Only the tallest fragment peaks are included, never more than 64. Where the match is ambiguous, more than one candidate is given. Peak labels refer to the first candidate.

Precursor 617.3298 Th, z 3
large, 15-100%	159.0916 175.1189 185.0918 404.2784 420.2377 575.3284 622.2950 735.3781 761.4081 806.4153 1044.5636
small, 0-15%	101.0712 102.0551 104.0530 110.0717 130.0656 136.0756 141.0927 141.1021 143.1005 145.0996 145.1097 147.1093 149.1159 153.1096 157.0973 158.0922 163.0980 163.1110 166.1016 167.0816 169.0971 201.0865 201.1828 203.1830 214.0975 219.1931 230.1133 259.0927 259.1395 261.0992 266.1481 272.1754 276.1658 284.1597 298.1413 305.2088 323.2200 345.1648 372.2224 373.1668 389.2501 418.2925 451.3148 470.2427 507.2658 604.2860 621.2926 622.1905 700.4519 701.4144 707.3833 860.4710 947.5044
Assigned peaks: {"y1 +R": 175.12, "y2 +T": 276.17, "y3 +I": 389.25, "y4 +W": 575.33, "y5 +W": 761.41, "y6 +V": 860.47, "y7 +S": 947.50, "y8 +P": 1044.56, "b1 +(itraq8)-D": 420.24, "b2 +S": 507.27, "b3 +D": 622.30, "b4 +L": 735.38, "b5 +A": 806.42, "y1-NH3": 158.09, "y2-NH3": 259.14, "y3-NH3": 372.22, "b3-H2O": 604.29, "a4": 707.38, "int(AP-CO)": 141.10, "int(PS-CO)": 157.10, "int(PS-H2O)": 167.08, "int(AP)": 169.10, "int(PS)": 185.09, "int(PSV-H2O)": 266.15, "int(PSV)": 284.16, "int(WW)": 373.17, "immonium W": 159.09, "cleaved tag": 305.21}
First choice: (itraq8)-DSDLAPSVWWITR - near certain
Modified residues: an iTRAQ 8-plex tag on the N-terminus
Calculated mass: 1848.9677 Da
Share of listed intensity explained: 68%
Bond coverage: 12 of 12
Source protein: Uncharacterized protein (PCOR1329_LOCUS63255, A0ABN9W3Y1)
Position in protein: 6286-6298

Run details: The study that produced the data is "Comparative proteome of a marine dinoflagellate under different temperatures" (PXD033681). The sample under study is from Prorocentrum donghaiense. Experimental condition: material: cells; medium: K medium in filtered seawater (30 psu); itraq mix: 19, 22, 25 and 28 °C, two biological replicates each. Proteolysis was carried out with trypsin. The spectra come from Q Exactive, and fragmentation was by HCD.